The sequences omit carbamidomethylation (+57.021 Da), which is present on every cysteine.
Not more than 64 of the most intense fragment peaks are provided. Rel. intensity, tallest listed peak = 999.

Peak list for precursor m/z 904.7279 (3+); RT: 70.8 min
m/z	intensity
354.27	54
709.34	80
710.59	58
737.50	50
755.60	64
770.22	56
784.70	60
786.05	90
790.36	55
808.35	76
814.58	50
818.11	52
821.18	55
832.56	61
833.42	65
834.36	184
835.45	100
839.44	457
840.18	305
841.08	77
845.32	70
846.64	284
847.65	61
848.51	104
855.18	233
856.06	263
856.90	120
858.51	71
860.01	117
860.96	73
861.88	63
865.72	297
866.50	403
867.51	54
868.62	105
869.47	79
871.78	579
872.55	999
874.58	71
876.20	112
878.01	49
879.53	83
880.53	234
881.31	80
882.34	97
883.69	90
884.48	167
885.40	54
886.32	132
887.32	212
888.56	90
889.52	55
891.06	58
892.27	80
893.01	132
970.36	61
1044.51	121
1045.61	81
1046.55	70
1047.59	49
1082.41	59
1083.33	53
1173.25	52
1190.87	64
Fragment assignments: 1044.51 y9, 755.60 y13++, 868.62 y15++, 770.22 b13++, 883.69 b15++, 354.27 b3-H3PO4, 808.35 b7-H3PO4, 786.05 b14-H3PO4++, 834.36 b15-H3PO4++, 872.55 prec-H3PO4+++, 1045.61 y9 isotope
Sequences that fit:
- RQS(+79.97)S(+79.97)TADAPEAQHEPGITITEWK (65%)
- RQS(+79.97)ST(+79.97)ADAPEAQHEPGITITEWK (15%)
- RQSS(+79.97)T(+79.97)ADAPEAQHEPGITITEWK (10%)
Protein: Phosphorylase b kinase regulatory subunit beta (Phkb, Q7TSH2); Residues: 690-712; Protein's organism: Mus musculus; Measured neutral mass: 2711.162 Da

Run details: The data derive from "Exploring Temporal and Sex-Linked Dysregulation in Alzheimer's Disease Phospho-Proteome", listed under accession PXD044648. Organism: Mus musculus. Sample conditions: material: hippocampus; time: 9 months of age; extract: TiO2-enriched phosphopeptides. Proteolysis: trypsin. MS instrument: LTQ Orbitrap Elite | fragmentation: CID. Low-resolution MS/MS; allow 0.5 m/z on fragment masses.